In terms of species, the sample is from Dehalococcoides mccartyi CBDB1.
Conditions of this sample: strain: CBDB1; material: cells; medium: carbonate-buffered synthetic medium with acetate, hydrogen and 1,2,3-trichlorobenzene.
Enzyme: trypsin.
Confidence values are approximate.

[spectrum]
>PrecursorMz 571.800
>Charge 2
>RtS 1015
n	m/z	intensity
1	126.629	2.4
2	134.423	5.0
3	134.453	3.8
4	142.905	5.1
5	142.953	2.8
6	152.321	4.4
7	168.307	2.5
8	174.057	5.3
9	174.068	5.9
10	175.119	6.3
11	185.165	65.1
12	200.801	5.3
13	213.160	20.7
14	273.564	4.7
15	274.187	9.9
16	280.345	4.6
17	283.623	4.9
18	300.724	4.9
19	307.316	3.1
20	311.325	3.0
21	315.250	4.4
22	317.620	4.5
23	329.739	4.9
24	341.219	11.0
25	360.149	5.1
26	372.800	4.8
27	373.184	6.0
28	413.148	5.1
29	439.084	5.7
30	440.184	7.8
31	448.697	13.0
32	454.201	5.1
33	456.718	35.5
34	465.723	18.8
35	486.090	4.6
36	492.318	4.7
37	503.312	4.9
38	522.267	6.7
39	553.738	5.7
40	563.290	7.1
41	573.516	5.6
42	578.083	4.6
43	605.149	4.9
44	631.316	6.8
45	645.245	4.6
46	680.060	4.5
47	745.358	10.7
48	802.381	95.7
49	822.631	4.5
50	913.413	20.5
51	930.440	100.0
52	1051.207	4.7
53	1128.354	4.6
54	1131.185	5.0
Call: VIQGNNNEVR
Confidence in the match: 99%
Modifications: none | Molecular formula: C46H79N17O17 | Monoisotopic mass: 1141.5840 Da | Explained intensity: 69% | Bonds covered: 7 of 9 | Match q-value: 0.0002 | Species: Dehalococcoides mccartyi | Observed mass: 1141.585 Da
Explained peaks:
| m/z | ion |
|---|---|
| 930.440 | y8 |
| 802.381 | y7 |
| 185.165 | a2 |
| 456.718 | y8-H2O(2+) |
| 213.160 | b2 |
| 913.413 | y8-NH3 |
| 465.723 | y8(2+) |
| 341.219 | b3 |
| 745.358 | y6 |
| 274.187 | y2 |
| 563.290 | p-NH3(2+) |
| 631.316 | y5 |
| 522.267 | y9(2+) |
| 175.119 | y1 |
| 373.184 | y6(2+) |